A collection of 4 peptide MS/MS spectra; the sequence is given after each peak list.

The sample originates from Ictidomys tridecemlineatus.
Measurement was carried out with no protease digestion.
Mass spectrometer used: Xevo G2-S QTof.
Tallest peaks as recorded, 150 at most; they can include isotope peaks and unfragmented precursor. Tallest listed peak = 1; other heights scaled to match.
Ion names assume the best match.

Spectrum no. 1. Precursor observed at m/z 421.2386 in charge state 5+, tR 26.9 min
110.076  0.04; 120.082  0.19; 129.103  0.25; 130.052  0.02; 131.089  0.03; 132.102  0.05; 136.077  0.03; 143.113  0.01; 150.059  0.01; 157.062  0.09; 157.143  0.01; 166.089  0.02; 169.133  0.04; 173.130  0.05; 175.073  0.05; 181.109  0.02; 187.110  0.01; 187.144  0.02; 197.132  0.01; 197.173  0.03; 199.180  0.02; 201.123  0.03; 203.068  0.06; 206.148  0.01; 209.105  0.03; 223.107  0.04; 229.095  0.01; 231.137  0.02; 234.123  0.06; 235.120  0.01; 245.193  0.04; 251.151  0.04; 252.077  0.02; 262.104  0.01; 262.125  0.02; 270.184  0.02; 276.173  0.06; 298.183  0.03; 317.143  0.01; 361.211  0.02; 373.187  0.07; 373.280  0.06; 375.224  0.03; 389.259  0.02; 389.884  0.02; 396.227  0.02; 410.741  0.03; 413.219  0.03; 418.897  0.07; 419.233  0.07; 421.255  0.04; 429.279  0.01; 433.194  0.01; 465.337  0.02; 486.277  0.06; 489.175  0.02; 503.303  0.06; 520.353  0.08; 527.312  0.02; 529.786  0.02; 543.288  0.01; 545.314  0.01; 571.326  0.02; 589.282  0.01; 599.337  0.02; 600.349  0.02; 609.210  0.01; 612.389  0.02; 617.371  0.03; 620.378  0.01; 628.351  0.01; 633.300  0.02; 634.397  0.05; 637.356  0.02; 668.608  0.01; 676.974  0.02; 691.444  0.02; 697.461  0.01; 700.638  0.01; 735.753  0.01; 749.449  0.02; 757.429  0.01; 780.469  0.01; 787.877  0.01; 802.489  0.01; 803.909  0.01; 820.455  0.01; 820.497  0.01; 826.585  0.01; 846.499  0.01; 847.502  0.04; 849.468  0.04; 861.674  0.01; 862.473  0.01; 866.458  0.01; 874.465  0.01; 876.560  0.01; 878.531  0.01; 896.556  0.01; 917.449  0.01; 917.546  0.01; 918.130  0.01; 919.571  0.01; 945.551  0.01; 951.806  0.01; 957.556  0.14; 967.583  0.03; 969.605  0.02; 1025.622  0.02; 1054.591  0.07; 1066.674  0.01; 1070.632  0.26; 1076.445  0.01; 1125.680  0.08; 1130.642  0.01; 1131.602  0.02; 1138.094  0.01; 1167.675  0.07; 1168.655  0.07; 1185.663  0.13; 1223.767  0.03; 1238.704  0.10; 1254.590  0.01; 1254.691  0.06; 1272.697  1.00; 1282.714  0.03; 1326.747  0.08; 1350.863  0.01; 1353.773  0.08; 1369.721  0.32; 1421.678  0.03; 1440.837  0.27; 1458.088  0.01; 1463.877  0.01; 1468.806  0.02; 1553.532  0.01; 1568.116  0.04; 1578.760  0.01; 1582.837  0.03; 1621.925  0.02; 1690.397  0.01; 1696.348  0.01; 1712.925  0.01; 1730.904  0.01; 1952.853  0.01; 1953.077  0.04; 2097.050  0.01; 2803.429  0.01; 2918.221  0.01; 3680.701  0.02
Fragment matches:
mz,ion
132.102,y1
373.280,y3
187.144,y3²⁺
520.353,y4
634.397,y5
945.551,y8
203.068,b2
529.786,b9²⁺
1272.697,b11
1369.721,b12
1468.806,b13
1582.837,b14
617.371,y5-NH3
1254.691,b11-H2O
1953.077,b17-H2O
175.073,a2
120.082,immonium F
Possible identities:
* SDLHAHKLRVDPVNFKLL: high

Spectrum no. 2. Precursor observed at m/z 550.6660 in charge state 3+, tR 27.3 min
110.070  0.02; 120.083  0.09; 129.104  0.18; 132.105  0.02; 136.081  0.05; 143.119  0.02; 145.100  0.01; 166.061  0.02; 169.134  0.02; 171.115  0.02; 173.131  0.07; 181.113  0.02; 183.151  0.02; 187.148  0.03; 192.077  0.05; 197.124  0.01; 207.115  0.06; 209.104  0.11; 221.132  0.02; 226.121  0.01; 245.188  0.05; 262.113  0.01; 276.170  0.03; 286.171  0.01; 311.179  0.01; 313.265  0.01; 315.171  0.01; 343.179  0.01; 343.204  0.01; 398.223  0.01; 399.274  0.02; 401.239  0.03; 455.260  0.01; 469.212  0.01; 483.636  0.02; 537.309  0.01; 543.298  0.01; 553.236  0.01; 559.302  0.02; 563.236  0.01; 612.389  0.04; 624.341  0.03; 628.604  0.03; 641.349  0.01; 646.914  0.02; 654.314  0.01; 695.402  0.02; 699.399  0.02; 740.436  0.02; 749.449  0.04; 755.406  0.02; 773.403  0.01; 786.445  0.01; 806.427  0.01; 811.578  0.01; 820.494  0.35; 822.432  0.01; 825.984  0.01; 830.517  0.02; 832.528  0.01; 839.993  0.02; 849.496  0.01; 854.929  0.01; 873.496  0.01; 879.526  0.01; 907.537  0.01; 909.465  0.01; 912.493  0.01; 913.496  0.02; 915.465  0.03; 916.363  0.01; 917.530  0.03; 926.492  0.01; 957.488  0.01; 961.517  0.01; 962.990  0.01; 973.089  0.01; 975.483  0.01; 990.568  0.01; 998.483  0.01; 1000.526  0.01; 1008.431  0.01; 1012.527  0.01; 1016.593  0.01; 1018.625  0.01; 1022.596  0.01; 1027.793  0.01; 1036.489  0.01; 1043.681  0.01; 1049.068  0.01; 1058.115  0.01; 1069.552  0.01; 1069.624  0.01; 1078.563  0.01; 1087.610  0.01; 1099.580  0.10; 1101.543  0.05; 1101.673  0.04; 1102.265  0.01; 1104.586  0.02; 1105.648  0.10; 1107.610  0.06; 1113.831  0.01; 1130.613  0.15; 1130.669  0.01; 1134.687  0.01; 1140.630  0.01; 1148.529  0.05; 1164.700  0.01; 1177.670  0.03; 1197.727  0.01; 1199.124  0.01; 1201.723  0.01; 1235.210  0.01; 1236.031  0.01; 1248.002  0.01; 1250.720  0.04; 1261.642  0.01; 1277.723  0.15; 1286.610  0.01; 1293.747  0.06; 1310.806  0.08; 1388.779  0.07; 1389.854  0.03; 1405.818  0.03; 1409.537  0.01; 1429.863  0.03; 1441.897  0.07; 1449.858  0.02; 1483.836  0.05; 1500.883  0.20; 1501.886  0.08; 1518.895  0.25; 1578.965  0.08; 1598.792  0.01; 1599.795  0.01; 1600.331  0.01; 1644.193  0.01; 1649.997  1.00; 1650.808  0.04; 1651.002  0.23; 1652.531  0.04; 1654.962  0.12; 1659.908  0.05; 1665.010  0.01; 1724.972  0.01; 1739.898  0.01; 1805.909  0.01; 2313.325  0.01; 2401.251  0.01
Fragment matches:
mz,ion
132.105,y1
245.188,y2
187.148,y3²⁺
830.517,y7
1441.897,y12
1578.965,y13
209.104,b2
820.494,b7
917.530,b8
1016.593,b9
1130.669,b10
1277.723,b11
1405.818,b12
1518.895,b13
1388.779,b12-NH3
1500.883,b13-H2O
181.113,a2
1649.997,precursor
110.070,immonium H
120.083,immonium F
1501.886,b13-H2O 13C
1651.002,precursor 13C
Possible identities:
* AHKLRVDPVNFKLL: very high

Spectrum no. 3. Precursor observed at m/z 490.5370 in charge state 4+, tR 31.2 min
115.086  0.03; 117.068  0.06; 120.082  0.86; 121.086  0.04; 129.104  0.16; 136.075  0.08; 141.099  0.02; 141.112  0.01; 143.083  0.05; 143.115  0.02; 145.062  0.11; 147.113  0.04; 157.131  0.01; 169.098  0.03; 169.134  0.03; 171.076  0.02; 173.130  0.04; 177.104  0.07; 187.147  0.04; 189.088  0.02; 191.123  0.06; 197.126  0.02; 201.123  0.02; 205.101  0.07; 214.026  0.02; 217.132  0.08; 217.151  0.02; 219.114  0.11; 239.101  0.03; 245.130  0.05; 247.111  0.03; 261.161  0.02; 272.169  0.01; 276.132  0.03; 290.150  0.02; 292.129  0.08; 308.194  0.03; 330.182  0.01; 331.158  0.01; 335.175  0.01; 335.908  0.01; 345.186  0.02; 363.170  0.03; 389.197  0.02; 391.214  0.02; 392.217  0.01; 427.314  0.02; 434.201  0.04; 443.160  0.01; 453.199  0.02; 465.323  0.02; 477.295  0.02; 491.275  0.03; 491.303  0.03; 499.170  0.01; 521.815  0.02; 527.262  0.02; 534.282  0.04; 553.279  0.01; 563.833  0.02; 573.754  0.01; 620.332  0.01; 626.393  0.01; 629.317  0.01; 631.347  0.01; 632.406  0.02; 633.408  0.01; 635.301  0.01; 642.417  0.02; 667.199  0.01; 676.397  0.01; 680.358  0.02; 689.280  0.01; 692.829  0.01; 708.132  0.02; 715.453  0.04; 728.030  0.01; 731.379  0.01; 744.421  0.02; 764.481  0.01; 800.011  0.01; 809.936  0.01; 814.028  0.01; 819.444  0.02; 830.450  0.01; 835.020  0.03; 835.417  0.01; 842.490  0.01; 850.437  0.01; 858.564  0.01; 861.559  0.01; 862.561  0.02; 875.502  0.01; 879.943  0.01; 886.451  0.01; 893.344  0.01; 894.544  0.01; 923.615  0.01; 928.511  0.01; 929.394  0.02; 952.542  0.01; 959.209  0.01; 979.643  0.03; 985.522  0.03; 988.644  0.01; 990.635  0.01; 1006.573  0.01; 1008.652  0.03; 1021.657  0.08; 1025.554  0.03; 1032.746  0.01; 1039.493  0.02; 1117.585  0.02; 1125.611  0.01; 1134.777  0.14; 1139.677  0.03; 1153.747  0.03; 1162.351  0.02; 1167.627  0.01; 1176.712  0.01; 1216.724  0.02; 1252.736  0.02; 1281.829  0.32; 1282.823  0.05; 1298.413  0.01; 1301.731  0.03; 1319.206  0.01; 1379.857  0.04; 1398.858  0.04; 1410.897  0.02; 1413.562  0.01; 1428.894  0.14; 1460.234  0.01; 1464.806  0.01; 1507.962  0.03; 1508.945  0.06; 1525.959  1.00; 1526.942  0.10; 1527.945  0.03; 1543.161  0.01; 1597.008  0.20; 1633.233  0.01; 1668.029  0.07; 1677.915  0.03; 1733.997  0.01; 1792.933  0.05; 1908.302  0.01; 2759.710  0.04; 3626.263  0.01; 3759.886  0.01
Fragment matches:
mz,ion
147.113,y1
1021.657,y8
1134.777,y9
1281.829,y10
1428.894,y11
1525.959,y12
1597.008,y13
1668.029,y14
145.062,b2
292.129,b3
363.170,b4
434.201,b5
129.104,y1-H2O
1508.945,y12-NH3
117.068,a2
335.175,a4
115.086,int. AA-CO
143.083,int. AA
169.098,int. AP
219.114,int. FA
245.130,int. PF
261.161,int. FI
290.150,int. FAA
120.082,immonium F
121.086,immonium F 13C
1282.823,y10 13C
Possible identities:
* SGFAAPFFIVRHQLLKK: very high

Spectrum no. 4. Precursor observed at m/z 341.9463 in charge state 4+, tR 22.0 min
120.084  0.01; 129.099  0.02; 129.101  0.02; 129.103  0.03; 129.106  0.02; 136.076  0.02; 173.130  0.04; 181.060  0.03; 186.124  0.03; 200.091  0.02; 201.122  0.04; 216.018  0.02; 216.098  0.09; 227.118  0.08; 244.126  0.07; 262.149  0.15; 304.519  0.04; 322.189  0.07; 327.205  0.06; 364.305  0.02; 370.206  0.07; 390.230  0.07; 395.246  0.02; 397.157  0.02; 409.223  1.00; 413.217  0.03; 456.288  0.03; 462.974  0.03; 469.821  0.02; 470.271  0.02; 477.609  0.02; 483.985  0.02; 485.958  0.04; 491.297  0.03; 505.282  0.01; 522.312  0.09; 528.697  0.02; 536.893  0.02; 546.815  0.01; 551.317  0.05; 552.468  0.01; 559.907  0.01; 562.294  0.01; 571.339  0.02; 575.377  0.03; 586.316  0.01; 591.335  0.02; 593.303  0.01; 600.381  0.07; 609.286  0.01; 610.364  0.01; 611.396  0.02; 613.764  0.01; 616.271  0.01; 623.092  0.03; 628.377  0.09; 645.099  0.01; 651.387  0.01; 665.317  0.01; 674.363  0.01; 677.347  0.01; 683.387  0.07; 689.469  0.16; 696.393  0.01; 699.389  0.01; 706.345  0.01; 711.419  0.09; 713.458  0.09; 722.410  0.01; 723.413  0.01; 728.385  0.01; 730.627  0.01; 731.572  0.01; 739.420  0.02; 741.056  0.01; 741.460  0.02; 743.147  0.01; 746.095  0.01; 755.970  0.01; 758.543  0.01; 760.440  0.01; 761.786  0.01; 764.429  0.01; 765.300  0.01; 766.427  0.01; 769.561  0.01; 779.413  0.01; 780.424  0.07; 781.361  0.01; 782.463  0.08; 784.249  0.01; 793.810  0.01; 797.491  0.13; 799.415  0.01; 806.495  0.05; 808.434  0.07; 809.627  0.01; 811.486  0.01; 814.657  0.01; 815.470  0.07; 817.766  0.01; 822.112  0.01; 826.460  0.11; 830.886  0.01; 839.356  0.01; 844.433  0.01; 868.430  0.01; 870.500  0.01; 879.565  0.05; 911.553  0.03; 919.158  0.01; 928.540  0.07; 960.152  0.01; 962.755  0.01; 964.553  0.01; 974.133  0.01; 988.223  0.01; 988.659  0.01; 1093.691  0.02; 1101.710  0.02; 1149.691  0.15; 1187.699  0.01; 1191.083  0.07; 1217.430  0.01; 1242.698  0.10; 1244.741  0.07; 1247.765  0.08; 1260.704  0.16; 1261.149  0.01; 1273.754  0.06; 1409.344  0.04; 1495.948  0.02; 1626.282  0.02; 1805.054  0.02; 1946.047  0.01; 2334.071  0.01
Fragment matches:
mz,ion
322.189,y2
409.223,y3
522.312,y4
390.230,y7²⁺
964.553,y9
1149.691,y11
216.098,b2
505.282,y4-NH3
591.335,y5-H2O
1260.704,y12-NH3
739.420,b8-NH3
370.206,b8-NH3²⁺
826.460,b9-NH3
470.271,b10-NH3²⁺
120.084,immonium F
Possible identities:
* SQGKGKGLSLSRF: high